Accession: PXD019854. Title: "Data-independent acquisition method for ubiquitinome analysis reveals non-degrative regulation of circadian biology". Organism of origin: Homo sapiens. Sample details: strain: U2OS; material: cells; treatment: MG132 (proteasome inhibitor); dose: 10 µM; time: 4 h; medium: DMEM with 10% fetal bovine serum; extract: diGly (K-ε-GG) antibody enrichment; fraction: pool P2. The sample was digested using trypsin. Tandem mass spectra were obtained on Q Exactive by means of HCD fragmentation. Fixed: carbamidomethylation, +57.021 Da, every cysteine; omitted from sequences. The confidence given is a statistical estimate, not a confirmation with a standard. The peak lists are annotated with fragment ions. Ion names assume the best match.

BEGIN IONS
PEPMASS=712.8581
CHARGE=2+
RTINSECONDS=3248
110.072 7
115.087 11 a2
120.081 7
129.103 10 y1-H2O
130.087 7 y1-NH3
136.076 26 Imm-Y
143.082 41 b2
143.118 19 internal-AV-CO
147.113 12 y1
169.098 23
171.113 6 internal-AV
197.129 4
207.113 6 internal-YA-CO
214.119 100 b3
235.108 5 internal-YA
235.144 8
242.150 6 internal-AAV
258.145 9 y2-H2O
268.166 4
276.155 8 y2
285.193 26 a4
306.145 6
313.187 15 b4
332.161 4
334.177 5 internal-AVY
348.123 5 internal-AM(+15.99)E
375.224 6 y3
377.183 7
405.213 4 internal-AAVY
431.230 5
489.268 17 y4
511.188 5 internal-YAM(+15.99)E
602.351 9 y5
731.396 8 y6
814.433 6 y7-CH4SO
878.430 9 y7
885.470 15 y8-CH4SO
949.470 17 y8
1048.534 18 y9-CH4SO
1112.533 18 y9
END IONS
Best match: AAAVYAM(+15.99)EINVEK
Estimated confidence: 0.99
Mass error: -0.0 ppm | Explained intensity: 86% | Bonds covered: 11 of 12 | Stretches of unproven order: none